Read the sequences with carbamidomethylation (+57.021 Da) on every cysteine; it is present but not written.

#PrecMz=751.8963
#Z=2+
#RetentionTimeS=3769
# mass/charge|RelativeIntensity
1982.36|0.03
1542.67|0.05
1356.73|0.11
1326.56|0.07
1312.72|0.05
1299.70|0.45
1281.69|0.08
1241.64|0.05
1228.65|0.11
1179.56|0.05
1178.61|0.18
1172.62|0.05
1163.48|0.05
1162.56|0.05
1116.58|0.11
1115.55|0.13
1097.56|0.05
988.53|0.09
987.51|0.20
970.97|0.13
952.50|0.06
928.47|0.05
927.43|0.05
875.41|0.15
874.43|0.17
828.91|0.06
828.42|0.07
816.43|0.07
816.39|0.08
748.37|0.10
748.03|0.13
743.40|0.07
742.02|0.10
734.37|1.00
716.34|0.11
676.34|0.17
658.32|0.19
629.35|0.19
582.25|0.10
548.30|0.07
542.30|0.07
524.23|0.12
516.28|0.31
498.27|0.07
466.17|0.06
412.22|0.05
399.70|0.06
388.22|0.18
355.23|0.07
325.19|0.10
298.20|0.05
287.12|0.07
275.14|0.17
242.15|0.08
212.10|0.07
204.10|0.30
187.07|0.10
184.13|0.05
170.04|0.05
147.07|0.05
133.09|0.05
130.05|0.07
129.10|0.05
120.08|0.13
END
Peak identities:
- 204.10: y2 +GQ
- 275.14: y3 +A
- 388.22: y4 +L
- 516.28: y5 +Q
- 629.35: y6 +I
- 1178.61: y11
- 212.10: b3 +GGP
- 325.19: b4 +I
- 412.22: b5 +S
- 874.43: b9
- 987.51: b10 +I
- 1228.65: b12 +QL
- 1299.70: b13 +A
- 1356.73: b14 +G
- 130.05: y1-NH3
- 187.07: y2-NH3
- 1097.56: b11-H2O
- 1281.69: b13-H2O
- 355.23: int. IIQ
Peptide: GGPISYADIIQLAGQ (confident)
Molecular formula: C67H107N17O22
Share of listed intensity explained: 40%
Bond coverage: 9 of 14
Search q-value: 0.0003
Precursor neutral mass: 1501.778 Da
Cleavage: one end was not made by the enzyme
Residues the ladder does not order: G1-P3, Y6-I9

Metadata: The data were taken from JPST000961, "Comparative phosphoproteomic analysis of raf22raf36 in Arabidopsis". The origin of the sample is Arabidopsis thaliana. enzyme=trypsin. Mass spectrometer used: TripleTOF 5600.